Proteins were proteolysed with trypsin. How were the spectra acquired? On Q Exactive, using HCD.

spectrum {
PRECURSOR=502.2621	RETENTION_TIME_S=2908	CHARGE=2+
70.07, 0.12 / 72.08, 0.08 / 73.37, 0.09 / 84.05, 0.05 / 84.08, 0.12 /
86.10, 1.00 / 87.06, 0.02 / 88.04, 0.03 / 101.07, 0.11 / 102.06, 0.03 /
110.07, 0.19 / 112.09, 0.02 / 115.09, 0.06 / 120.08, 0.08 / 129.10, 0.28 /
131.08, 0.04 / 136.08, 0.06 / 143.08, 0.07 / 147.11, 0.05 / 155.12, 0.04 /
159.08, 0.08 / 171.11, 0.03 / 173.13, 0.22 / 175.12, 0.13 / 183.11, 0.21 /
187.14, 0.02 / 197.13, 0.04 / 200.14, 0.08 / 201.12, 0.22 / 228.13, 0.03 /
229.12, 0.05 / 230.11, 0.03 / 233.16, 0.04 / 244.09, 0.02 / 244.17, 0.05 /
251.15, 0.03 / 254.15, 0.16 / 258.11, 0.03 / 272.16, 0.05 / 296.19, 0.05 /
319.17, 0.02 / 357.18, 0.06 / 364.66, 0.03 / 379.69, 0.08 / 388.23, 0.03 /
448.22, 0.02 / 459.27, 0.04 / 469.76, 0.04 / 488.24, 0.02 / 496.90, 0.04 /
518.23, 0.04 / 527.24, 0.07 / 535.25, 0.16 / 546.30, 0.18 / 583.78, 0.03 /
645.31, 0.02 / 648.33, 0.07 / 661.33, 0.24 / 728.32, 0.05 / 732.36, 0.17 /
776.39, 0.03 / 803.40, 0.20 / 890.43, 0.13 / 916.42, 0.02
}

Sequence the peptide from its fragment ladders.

Taking the precursor at m/z 502.2621 with its charge of 2+, we get a neutral mass of 1002.510 Da.

y series, read from the C-terminus, starting from water plus a proton (19.018):
y1 175.12: +156.10 = R
y3 388.23: +213.11 = possibly G + R, or N + V (order not shown)
y4 459.27: +71.04 = A
y5 546.30: +87.03 = S
y6 661.33: +115.03 = D
y7 732.36: +71.03 = A
y8 803.40: +71.04 = A
y9 890.43: +87.03 = S
Mass difference, last y ion to MH+: 113.09 = L/I

b ladder (N-terminus first), start = proton (1.007):
b2 201.12: +200.11 = possibly L/I + S, or T + V (order not shown)
b3 272.16: +71.04 = A

From these steps alone: LSAADSA<213.11>R. Each L may be isoleucine.

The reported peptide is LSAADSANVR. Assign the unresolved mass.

213.11 = NV (calculated 213.111)
Calculated mass 1002.509 Da; observed 1002.510 Da.

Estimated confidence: secure, 99%
Matched peaks: V immonium at 72.08, L/I immonium at 86.10, N immonium at 87.06, D immonium at 88.04, R-NH3 immonium at 112.09, int AA-CO at 115.09, int SA-CO at 131.08, int AA at 143.08, int SA at 159.08, a2 at 173.13, y1 at 175.12, b2-H2O at 183.11, b2 at 201.12, int SAA at 230.11, a3 at 244.17, b3-H2O at 254.15, int AAD at 258.11, b3 at 272.16, y3 at 388.23, y4 at 459.27, y5 at 546.30, y6 at 661.33, y7 at 732.36, y8 at 803.40, y9 at 890.43